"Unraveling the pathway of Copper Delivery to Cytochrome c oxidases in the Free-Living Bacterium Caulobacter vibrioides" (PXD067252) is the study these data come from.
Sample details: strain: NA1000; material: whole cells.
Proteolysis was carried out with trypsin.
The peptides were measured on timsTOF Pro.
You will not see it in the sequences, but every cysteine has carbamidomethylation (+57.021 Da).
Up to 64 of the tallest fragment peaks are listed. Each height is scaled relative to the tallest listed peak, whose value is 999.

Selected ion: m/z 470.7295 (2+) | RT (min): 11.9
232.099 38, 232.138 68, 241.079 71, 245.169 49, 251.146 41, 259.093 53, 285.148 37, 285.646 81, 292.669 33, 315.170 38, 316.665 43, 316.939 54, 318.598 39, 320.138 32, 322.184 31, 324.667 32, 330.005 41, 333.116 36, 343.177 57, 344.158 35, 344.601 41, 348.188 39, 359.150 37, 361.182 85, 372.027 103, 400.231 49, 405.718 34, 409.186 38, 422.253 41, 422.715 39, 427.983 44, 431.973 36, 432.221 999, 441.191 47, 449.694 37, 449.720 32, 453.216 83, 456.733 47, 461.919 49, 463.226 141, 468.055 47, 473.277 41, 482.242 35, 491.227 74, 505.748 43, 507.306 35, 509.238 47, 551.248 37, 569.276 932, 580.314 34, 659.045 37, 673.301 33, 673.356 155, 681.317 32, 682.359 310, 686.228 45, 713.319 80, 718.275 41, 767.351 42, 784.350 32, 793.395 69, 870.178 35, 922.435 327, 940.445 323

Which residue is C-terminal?
That is arginine (R).

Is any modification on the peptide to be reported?
The answer is no.

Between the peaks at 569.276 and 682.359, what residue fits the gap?
The gap equals 113.083 and corresponds to leucine or isoleucine (L/I), which has a residue mass of 113.084.

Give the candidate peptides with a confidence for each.
1. EEIHAEGR (0.99)

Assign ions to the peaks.
232.138 (y2 +GR) | 361.182 (y3 +E) | 432.221 (y4 +A) | 569.276 (y5 +H) | 285.148 (y5(2+)) | 682.359 (y6 +I) | 259.093 (b2 +EE) | 509.238 (b4 +IH) | 343.177 (y3-18) | 344.158 (y3-17) | 793.395 (y7-18) | 241.079 (b2-18) | 491.227 (b4-18) | 940.445 (p)

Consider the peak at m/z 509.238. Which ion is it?
For m/z 509.238, the assignment is b4: the first 4 residues (EEIH), charge 1+.